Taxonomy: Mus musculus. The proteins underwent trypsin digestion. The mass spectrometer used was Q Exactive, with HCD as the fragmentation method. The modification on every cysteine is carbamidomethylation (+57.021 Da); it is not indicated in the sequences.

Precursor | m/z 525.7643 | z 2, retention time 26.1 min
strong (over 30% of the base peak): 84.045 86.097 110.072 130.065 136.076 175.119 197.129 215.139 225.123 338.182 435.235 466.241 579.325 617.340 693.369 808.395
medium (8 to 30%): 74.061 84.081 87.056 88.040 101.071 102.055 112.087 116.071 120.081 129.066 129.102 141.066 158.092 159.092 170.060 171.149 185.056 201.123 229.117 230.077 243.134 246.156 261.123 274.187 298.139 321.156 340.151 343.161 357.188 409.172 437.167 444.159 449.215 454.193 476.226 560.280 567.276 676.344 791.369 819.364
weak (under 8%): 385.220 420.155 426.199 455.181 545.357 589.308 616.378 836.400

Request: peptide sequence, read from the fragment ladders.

Neutral precursor mass: 1049.514 Da, from m/z 525.7643 at charge 2+.

For the y series, read from the C-terminus and start from water plus a proton (19.018):
y1 175.119: +156.101 = R
y2 338.182: +163.063 = Y
y3 466.241: +128.059 = Q
y4 579.325: +113.084 = L/I
y5 693.369: +114.044 = N
y6 808.395: +115.026 = D
Taking the last y ion from MH+ leaves 242.13 = perhaps E + L/I, or K + N (order unknown)

Result: {242.13}DNLQYR, incomplete where a mass is shown. I and L are not distinguished.

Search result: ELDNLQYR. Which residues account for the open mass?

- EL: calculated 242.127, observed 242.13
Total: 1049.514 Da calculated, 1049.514 Da from the precursor.

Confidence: 0.99
Fragment ions:
immonium E-H2O 84.045
immonium L/I 86.097
immonium N 87.056
immonium D 88.040
immonium Q 101.071
a1 102.055
immonium R-NH3 112.087
immonium Y 136.076
y1-NH3 158.092
y1 175.119
int(LD-CO) 201.123
a2 215.139
b2-H2O 225.123
int(LD) 229.117
int(DN) 230.077
b2 243.134
y2-NH3 321.156
y2 338.182
b3-H2O 340.151
int(LDN) 343.161
y3-NH3 449.215
b4-H2O 454.193
b4-NH3 455.181
y3 466.241
b5-H2O 567.276
y4 579.325
y5-NH3 676.344
y5 693.369
y6-NH3 791.369
y6 808.395